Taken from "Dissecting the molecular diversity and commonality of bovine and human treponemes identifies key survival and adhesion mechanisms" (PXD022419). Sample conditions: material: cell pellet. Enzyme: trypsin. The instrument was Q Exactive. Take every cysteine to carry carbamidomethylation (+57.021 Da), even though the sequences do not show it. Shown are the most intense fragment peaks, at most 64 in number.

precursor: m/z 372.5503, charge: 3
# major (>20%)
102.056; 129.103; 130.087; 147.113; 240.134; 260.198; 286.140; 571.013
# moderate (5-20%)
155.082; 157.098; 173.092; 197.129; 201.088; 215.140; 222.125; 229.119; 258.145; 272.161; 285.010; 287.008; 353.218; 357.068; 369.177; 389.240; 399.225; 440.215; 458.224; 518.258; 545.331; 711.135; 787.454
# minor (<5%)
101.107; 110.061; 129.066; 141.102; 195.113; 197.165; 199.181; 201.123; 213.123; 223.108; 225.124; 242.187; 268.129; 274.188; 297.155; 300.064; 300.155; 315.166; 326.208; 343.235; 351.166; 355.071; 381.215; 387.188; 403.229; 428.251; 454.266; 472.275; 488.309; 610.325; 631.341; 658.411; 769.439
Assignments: y1 +K at 147.11; y2 +I at 260.20; y3 +E at 389.24; y4 +V at 488.31; y5 +G at 545.33; y6 +L at 658.41; y7 +E at 787.45; b2 +AE at 201.09; b4 +KE at 458.22; y1-H2O at 129.10; y1-NH3 at 130.09; y2-H2O at 242.19; y7-H2O at 769.44; b4-H2O at 440.22; b6-H2O at 610.33; a2 at 173.09; internal-GVE-H2O at 268.13; internal-GVE at 286.14; internal-ELG at 300.16; internal-EKE-H2O at 369.18; internal-EKE at 387.19; internal-ELGV at 399.23; internal-KELG at 428.25; Imm-K at 101.11; Imm-E at 102.06
Proposed sequence: AEKELGVEIK, 99%
Chemical formula: C49H86N12O17
Intensity explained: 59%
Cleavages seen: 8 of 9
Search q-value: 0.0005
Stretches of unproven order: A1-E2